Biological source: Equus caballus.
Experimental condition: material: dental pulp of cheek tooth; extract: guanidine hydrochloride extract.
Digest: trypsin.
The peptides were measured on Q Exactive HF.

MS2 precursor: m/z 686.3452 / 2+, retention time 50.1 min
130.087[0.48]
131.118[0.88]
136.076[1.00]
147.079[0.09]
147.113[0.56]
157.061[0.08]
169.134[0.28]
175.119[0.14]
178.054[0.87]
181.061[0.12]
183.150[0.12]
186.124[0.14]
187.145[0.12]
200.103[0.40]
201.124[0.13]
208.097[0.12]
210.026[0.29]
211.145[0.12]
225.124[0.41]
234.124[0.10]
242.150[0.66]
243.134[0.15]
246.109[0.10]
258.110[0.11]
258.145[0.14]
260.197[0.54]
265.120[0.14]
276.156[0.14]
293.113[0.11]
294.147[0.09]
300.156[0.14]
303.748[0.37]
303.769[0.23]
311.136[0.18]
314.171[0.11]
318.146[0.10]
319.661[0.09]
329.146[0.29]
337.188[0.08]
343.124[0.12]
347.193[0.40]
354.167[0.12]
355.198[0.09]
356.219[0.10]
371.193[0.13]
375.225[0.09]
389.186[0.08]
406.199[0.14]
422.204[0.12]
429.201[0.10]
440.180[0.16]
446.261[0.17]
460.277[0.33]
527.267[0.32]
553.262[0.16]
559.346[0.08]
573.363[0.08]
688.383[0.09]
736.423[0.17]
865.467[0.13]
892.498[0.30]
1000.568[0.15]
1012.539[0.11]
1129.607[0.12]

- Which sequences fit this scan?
  SGTNFEYIIAEK
Confidence: confident, 99%

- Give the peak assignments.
  130.087,y(1)-NH3
136.076,immonium Y
147.113,y(1)
246.109,b(3)
258.145,y(2)-H2O
276.156,y(2)
314.171,internal IAE
343.124,b(4)-NH3
347.193,y(3)
406.199,internal EYI
440.180,internal FEY
460.277,y(4)
573.363,y(5)
736.423,y(6)
865.467,y(7)
1012.539,y(8)

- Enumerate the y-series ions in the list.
  y1, y2, y3, y4, y5, y6, y7 and y8.

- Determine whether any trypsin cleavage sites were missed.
  The peptide contains none.